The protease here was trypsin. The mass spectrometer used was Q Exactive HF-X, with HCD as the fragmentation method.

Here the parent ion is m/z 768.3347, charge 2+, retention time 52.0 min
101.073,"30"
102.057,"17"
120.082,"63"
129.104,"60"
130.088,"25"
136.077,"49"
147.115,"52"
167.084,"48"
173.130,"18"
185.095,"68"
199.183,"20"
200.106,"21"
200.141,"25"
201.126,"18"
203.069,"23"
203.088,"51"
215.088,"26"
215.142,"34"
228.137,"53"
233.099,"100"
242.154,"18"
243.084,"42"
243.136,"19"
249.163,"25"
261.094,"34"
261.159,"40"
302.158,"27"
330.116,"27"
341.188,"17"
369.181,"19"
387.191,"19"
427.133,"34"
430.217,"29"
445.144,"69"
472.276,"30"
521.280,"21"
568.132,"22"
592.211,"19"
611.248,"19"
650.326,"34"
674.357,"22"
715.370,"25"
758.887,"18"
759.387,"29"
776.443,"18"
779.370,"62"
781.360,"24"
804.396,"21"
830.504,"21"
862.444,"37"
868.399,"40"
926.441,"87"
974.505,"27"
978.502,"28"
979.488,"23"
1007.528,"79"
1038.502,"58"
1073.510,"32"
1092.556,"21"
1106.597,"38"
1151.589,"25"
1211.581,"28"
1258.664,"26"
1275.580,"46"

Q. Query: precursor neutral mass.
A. 1534.655 Da, where the mass equals 2 times (m/z − 1.00728).

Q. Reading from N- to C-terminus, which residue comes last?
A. Lysine, symbol K.

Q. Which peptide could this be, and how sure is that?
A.
* EMSDFFEEM[Oxidation]LNK - secure

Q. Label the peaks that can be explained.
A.
- a1, 102.06
- imm(F), 120.08
- y1-H2O, 129.10
- y1-NH3, 130.09
- y1, 147.12
- a2, 233.10
- b2-H2O, 243.08
- b2, 261.09
- y2, 261.16
- b3-H2O, 330.12
- b4-H2O, 445.14
- y4, 521.28
- b5-H2O, 592.21
- y5, 650.33
- y6-CH4SO, 715.37
- y6, 779.37
- y7-CH4SO, 862.44
- y7, 926.44
- y8, 1073.51
- y10-CH4SO, 1211.58
- y10, 1275.58

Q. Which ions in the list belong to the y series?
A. y1, y2, y4, y5, y6, y7, y8 and y10.

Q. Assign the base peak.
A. The signal at m/z 233.099 is annotated a2: the first 2 residues (EM), charge 1+, minus CO.

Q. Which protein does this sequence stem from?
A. Aspartyl/glutamyl-tRNA(Asn/Gln) amidotransferase subunit B (gatB, A0AAW9JTS0, Carnobacterium maltaromaticum), residues 323 to 334.